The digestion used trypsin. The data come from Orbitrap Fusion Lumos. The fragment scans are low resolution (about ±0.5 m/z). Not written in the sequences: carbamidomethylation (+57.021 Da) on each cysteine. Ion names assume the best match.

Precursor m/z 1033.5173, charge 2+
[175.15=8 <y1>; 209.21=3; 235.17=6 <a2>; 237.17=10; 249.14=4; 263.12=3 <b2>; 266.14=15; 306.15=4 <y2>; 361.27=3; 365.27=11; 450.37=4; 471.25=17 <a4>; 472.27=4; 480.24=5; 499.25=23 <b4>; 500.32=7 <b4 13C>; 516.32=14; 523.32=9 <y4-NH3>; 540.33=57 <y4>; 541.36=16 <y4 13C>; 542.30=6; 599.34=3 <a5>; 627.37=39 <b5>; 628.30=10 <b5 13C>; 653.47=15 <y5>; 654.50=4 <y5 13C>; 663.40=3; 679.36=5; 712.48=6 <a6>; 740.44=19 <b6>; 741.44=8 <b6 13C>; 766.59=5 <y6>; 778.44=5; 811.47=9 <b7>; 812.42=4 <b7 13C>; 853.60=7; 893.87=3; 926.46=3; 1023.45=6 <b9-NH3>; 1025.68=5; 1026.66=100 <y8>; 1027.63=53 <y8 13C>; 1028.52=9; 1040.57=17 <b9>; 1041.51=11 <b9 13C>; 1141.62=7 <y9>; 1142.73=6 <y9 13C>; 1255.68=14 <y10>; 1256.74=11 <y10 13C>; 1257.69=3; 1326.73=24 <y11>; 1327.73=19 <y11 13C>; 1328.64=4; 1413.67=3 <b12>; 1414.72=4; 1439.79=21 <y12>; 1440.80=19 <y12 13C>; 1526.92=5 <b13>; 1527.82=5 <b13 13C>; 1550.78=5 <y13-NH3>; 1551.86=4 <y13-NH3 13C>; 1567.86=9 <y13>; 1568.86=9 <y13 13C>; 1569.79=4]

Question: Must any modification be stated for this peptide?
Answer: The answer is no.

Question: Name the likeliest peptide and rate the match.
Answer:
  FDVHQLANDPYLLPHMR, firm

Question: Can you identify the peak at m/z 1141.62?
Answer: That peak, m/z 1141.62, is y9: the last 9 residues (DPYLLPHMR), charge 1+.

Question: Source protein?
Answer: Serine/threonine-protein kinase tousled-like 1 (TLK1, Q9UKI8), residues 723 to 739.